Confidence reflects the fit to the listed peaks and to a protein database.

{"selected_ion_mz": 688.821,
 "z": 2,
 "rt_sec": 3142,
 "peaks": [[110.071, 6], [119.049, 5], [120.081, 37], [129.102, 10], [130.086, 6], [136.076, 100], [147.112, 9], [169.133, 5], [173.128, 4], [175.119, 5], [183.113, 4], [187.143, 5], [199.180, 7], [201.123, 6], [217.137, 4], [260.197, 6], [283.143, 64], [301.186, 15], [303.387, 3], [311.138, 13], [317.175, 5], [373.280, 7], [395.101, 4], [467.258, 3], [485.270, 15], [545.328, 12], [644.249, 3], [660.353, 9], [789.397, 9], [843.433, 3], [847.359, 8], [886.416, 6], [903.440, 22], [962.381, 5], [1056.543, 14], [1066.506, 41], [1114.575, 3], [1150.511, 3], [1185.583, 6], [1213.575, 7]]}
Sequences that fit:
1. YFYNEDGDLIK (firm)
Modifications: none
Formula: C64H89N13O21
Share of listed intensity explained: 72%
Bond coverage: 9 of 10
Species: Schistosoma mansoni
Observed mass: 1375.627 Da
Residues whose order the peaks leave open: G7-D8
Peak assignments: 147.112 y1 +K | 260.197 y2 +I | 373.280 y3 +L | 545.328 y5 +GD | 660.353 y6 +D | 789.397 y7 +E | 903.440 y8 +N | 1066.506 y9 +Y | 1213.575 y10 +F | 311.138 b2 +YF | 129.102 y1-H2O | 130.086 y1-NH3 | 886.416 y8-NH3 | 283.143 a2 | 120.081 Imm-F | 136.076 Imm-Y

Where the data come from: The sample is from Schistosoma mansoni. Recorded for this sample: material: esophageal fragment of adult worm; time: adult, 45 days after mouse infection. Digested with trypsin. The instrument in this experiment was Q Exactive HF.